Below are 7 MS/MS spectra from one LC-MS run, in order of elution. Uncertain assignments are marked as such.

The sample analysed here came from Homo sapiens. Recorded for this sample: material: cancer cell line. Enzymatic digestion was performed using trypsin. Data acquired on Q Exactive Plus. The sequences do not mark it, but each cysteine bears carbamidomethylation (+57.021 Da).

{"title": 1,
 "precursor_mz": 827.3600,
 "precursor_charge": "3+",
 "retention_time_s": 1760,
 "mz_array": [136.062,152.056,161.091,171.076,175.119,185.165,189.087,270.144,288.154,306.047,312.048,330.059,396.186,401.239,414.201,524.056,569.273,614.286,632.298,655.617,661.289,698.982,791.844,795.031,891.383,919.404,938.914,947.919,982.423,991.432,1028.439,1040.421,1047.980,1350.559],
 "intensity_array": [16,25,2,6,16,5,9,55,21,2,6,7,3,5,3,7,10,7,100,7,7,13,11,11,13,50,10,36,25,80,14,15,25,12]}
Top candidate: STVISGPGTGKGS(ph)QDHSGDPTSGDR
Chance of being right: 0.85
Fragment ions: y1 = 175.119, y6 = 632.298, y9 = 891.383, y10 = 1028.439, y21^2 = 1040.421, b2 = 189.087, b3 = 288.154, b4 = 401.239, y6-18 = 614.286, y16-98^2 = 791.844, y19-98^2 = 919.404, y20-98^2 = 947.919, y21-98^2 = 991.432, y22-98^2 = 1047.980, b2-18 = 171.076, b3-18 = 270.144, a2 = 161.091

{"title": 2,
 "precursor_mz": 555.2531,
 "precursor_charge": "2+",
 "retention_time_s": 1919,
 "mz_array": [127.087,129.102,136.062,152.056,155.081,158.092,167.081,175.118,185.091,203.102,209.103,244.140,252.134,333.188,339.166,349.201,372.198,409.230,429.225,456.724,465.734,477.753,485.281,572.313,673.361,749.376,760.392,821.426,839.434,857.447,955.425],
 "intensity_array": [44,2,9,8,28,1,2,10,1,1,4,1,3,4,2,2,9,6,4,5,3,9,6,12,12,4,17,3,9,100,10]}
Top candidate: GPPSTSLGAS(ph)R
Chance of being right: 0.85
Alternative assignments: GPPSTS(ph)LGASR (confidence 0.15)
The peaks do not settle the modification site.
Fragment ions (first sequence): y1 = 175.118, y9 = 955.425, b2 = 155.081, b3 = 252.134, b4 = 339.166, y1-17 = 158.092, y2-98 = 244.140, y4-98 = 372.198, y5-98 = 485.281, y6-98 = 572.313, y7-98 = 673.361, y8-98 = 760.392, y9-98 = 857.447, y9-98^2 = 429.225, y10-98^2 = 477.753, a2 = 127.087, internal PS-18 = 167.081, internal PS = 185.091

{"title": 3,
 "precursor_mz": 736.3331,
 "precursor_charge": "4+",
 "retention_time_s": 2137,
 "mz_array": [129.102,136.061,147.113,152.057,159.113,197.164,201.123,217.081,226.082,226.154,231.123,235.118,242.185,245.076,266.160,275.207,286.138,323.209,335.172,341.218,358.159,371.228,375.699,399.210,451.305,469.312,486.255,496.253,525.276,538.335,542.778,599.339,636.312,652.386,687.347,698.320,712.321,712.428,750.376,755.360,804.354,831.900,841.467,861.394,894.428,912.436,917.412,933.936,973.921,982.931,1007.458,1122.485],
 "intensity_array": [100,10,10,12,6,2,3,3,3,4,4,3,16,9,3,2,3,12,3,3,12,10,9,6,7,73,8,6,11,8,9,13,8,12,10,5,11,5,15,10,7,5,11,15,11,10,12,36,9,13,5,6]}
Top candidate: KHTEDTISVASSLHSS(ph)PPAS(ph)PQGSPHK
Chance of being right: 0.50
Alternative assignments: KHTEDTISVASSLHS(ph)SPPAS(ph)PQGSPHK (confidence 0.15); KHTEDTISVAS(ph)SLHSSPPAS(ph)PQGSPHK (confidence 0.10); KHTEDTISVASS(ph)LHSSPPAS(ph)PQGSPHK (confidence 0.10)
The peaks do not settle the modification site.
Fragment ions (first sequence): y1 = 147.113, y5 = 525.276, y7 = 750.376, y7^2 = 375.699, b2 = 266.160, b4 = 496.253, b6 = 712.321, b8 = 912.436, y1-18 = 129.102, y6-17 = 636.312, y11-98^2 = 542.778, y18-98^2 = 917.412, b8-18 = 894.428, b16-98^2 = 831.900, internal ISVA = 371.228

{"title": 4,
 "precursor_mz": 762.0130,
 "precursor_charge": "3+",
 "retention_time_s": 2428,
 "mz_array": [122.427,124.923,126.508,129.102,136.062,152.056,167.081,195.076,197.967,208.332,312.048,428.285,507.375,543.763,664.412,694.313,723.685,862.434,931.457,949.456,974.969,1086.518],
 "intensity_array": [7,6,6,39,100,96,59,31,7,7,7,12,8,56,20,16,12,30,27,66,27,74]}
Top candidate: AS(ph)PSGQNISYIHSSSESVTPR
Chance of being right: 0.85
Fragment ions: y8 = 862.434, y9 = 949.456, y10 = 1086.518, y10^2 = 543.763, y17^2 = 931.457, y18^2 = 974.969

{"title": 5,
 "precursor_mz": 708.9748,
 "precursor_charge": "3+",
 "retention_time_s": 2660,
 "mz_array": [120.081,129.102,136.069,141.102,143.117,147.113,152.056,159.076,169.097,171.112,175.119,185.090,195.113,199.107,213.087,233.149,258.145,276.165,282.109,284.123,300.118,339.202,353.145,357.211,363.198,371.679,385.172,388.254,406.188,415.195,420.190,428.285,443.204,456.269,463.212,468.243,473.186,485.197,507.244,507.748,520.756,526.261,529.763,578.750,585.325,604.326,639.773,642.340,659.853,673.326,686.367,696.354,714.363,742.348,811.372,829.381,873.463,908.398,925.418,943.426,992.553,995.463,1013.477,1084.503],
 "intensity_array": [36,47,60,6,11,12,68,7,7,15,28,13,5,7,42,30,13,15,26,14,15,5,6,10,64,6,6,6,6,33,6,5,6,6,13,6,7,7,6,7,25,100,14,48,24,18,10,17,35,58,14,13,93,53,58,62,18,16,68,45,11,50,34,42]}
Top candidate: KLDVEEPDSANSS(ph)FYSTR
Chance of being right: 0.95
Fragment ions: y1 = 175.119, y2 = 276.165, y3 = 363.198, y4 = 526.261, y5 = 673.326, b3 = 357.211, b5 = 585.325, b6 = 714.363, b9 = 1013.477, b9^2 = 507.244, b10 = 1084.503, y6-98 = 742.348, y6-98^2 = 371.679, y7-98 = 829.381, y7-98^2 = 415.195, y8-98 = 943.426, b3-18 = 339.202, b6-18 = 696.354, b9-18 = 995.463, a6 = 686.367, internal SA = 159.076, internal PD-28 = 185.090, internal PD = 213.087, internal PDS-18 = 282.109, internal PDS = 300.118, internal DVEE = 473.186, internal PDSAN = 485.197, imm(F) = 120.081, b9^2 13C = 507.748

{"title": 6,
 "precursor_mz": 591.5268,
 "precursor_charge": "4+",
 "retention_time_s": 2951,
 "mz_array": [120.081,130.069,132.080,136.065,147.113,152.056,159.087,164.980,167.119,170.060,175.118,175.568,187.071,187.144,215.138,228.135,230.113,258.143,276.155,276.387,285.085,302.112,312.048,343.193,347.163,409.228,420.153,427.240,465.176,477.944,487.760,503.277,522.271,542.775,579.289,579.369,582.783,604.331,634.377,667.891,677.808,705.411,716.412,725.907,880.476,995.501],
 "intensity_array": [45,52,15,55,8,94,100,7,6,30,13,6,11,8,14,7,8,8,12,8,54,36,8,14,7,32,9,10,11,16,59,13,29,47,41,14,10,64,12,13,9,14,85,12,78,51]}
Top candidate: DAFTTICTVVNS(ph)PGDAPKPHR
Chance of being right: 0.90
Fragment ions: y1 = 175.118, y3 = 409.228, y5 = 634.377, y6 = 705.411, y9^2 = 487.760, y12^2 = 677.808, b2 = 187.071, y10-98^2 = 522.271, y11-98^2 = 579.289, imm(F) = 120.081

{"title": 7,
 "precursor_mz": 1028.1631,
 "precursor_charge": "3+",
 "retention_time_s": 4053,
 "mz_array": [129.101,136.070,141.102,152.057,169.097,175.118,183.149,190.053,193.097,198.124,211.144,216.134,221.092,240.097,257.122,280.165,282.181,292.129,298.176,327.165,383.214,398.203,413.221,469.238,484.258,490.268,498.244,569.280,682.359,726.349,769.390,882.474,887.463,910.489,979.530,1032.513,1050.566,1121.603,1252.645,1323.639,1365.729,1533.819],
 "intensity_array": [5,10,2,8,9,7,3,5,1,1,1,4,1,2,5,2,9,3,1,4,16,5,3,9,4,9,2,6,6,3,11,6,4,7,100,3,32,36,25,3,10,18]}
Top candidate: SKS(ph)LS(ph)PSLLGYQQPALMAAPLSLADAHR
Chance of being right: 0.40
Alternative assignments: SKSLS(ph)PS(ph)LLGYQQPALMAAPLSLADAHR (confidence 0.30); SKS(ph)LSPS(ph)LLGYQQPALMAAPLSLADAHR (confidence 0.15)
The peaks do not settle the modification site.
Fragment ions (first sequence): y1 = 175.118, y3 = 383.214, y4 = 498.244, y5 = 569.280, y6 = 682.359, y7 = 769.390, y8 = 882.474, y9 = 979.530, y9^2 = 490.268, y10 = 1050.566, y11 = 1121.603, y12 = 1252.645, y13 = 1365.729, y15 = 1533.819, b2 = 216.134, b2-18 = 198.124, b4-17^2 = 240.097, b10-98 = 1032.513, b12-98 = 1323.639, b13-98^2 = 726.349, internal PA-28 = 141.102, internal PA = 169.097, internal PL-28 = 183.149, internal GY-28 = 193.097, internal PL = 211.144, internal GY = 221.092, internal QQ = 257.122, internal PSL-18 = 280.165, internal PAL = 282.181, internal YQ = 292.129, internal PSL = 298.176, internal PALM = 413.221, internal PALMA = 484.258